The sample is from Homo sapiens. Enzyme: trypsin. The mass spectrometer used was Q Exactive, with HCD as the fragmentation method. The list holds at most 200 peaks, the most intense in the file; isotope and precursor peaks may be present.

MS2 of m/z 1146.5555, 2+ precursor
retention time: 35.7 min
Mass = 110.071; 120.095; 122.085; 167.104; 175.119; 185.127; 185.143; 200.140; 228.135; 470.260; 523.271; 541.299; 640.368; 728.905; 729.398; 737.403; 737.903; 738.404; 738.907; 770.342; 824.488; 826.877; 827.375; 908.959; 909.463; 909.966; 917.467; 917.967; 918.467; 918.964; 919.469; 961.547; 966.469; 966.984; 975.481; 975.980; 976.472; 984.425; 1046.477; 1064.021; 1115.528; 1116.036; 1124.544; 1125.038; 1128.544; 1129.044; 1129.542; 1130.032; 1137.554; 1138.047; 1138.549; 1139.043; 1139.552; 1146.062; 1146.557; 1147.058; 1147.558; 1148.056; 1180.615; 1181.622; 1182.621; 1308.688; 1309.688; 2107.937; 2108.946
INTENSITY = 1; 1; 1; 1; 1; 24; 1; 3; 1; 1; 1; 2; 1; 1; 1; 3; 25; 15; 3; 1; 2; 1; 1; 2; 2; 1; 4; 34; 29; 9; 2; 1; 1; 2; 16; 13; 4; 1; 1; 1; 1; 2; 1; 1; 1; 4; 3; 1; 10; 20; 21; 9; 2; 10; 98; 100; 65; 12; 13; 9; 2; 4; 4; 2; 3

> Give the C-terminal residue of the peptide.
Residue: arginine (R).

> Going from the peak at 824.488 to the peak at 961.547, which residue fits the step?
Gap 137.059: histidine (H), residue mass 137.059.

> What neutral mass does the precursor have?
The value is 2291.096 Da, the product of (m/z − 1.00728) and 2.

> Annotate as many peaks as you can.
185.13  y1 +R[+10.0083]
470.26  y4 +GID
541.30  y5 +A
640.37  y6 +V
824.49  y8 +AL
961.55  y9 +H
1308.69  y12 +PYS
737.90  y13^2 +R[+10.0083]
917.97  y17^2
975.48  y18^2 +D
228.14  b2 +NI
984.43  b9
770.34  b14^2
826.88  b15^2 +L
728.91  y13-H2O^2
908.96  y17-H2O^2
966.47  y18-H2O^2
966.98  y18-NH3^2
200.14  a2
1137.55  parent-H2O^2
1138.05  parent-NH3^2
1146.56  parent^2
110.07  imm. H
738.40  y13^2 13C
738.91  y13^2 13C2
827.38  b15^2 13C
909.46  y17-H2O^2 13C
909.97  y17-H2O^2 13C2
918.47  y17^2 13C
918.96  y17^2 13C2
919.47  y17^2 13C3
975.98  y18^2 13C
1138.55  parent-NH3^2 13C
1139.04  parent-NH3^2 13C2
1139.55  parent-NH3^2 13C3
1147.06  parent^2 13C
1147.56  parent^2 13C2
1148.06  parent^2 13C3
1309.69  y12 13C

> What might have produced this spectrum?
1) NIDDGTSDR[+10.0083]PYSHALVAGIDR[+10.0083] (prob. 0.99)

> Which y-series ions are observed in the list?
y1, y4, y5, y6, y8, y9, y12, y13, y17 and y18.

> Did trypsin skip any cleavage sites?
None present.

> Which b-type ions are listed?
b2, b9, b14 and b15.

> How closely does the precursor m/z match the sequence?
The m/z should be 1146.5595 in theory, so the error is -3.5 ppm.